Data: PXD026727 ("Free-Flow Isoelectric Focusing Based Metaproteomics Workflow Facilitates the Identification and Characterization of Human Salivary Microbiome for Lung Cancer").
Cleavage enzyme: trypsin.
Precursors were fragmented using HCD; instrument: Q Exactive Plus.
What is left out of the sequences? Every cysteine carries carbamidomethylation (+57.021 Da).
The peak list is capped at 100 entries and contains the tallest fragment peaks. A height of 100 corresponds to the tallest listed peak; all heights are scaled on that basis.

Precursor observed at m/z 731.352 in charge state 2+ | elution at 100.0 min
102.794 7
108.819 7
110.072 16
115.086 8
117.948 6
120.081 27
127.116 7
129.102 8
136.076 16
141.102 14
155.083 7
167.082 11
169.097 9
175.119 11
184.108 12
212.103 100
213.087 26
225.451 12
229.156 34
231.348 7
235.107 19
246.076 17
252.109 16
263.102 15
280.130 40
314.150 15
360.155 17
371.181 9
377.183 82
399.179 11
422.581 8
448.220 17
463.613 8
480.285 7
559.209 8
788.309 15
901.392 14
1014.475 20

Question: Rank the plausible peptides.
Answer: {"GGHFCGATLIAPNF": "99%"}

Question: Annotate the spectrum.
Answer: 110.07 -> imm H, 120.08 -> imm F, 141.10 -> AP-28 internal, 169.10 -> AP internal, 184.11 -> PN-28 internal, 212.10 -> PN internal, 252.11 -> b3, 263.10 -> y2-17, 280.13 -> y2, 360.16 -> y3-17, 371.18 -> a4, 377.18 -> y3, 399.18 -> b4, 448.22 -> y4, 559.21 -> b5, 788.31 -> b8, 901.39 -> b9, 1014.48 -> b10

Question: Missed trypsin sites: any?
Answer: No missed cleavages.